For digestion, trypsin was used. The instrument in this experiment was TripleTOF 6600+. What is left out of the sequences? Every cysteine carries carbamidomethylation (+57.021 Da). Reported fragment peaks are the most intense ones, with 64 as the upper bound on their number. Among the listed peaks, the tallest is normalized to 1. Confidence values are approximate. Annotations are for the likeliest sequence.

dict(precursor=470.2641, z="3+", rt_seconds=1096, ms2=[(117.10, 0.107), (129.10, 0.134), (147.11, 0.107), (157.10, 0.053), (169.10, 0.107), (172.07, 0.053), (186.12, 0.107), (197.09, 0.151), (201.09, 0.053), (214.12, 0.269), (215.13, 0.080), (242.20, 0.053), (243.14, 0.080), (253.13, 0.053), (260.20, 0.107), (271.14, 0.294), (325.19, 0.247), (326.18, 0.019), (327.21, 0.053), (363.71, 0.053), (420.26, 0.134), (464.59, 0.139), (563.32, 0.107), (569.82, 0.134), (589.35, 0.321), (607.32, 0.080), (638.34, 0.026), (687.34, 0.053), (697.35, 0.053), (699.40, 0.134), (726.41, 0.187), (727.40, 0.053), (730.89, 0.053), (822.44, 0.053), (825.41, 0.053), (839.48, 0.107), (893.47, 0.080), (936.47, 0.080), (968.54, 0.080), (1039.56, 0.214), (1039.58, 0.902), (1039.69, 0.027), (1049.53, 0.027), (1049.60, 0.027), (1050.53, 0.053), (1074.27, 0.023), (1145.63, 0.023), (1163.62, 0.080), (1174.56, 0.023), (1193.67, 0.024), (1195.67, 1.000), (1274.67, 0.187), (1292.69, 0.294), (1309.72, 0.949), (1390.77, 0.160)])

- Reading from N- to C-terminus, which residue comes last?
  K = lysine.

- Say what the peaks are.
  147.11 (y1), 260.20 (y2), 589.35 (y5), 726.41 (y6), 363.71 (y6++), 420.26 (y7++), 968.54 (y8), 1039.58 (y9), 569.82 (y10++), 1195.67 (y11), 1309.72 (y12), 214.12 (b2), 271.14 (b3), 129.10 (y1-H2O), 1292.69 (y12-NH3), 197.09 (b2-NH3), 253.13 (b3-H2O), 186.12 (a2), 464.59 (precursor-NH3+++), 172.07 (int NG), 201.09 (int AE), 243.14 (int EL)

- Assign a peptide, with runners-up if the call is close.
  VNGVAELHSELIK (secure, 99%)

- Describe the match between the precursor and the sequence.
  Expected m/z 470.2647; deviation -1.2 ppm.

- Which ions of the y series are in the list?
  y1, y2, y5, y6, y7, y8, y9, y10, y11 and y12.

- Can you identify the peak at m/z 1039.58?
  The ion y9 accounts for m/z 1039.58: the last 9 residues (AELHSELIK), charge 1+.